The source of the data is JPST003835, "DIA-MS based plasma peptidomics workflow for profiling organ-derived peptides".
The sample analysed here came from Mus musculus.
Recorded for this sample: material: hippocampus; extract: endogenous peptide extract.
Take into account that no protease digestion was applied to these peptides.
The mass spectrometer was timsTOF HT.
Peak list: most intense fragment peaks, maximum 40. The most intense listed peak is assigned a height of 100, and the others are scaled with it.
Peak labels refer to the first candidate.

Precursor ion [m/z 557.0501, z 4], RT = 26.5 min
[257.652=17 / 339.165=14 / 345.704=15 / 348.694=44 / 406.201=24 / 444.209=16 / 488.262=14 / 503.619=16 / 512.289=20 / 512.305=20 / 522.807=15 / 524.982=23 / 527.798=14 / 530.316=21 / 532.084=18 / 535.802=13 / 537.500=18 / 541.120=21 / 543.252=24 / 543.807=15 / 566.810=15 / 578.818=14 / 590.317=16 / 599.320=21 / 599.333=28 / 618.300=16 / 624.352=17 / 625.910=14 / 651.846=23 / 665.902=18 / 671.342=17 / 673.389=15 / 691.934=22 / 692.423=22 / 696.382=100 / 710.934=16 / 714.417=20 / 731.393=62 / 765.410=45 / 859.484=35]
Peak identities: 348.69 y6²⁺ | 406.20 y7²⁺ | 444.21 int(QSLD) | 512.29 y4 | 543.81 b10²⁺ | 599.32 y5 | 618.30 b6 | 696.38 y6 | 731.39 b7 | 765.41 b14²⁺ | 859.48 b8
Likeliest peptide: SGRMSVLKNLQSLDPSHRIS
ID confidence: fairly confident, 90%
Close rivals: none
Modified residues: none
Error: -1.5 ppm
Intensity explained: 43%
From protein: Cholecystokinin (Cck, P09240)
Residues: 74-93
Taxon: Mus musculus
Precursor neutral mass: 2224.171 Da
Residues whose order the peaks leave open: S1-V6, N9-L10, Q11-L13, H17-S20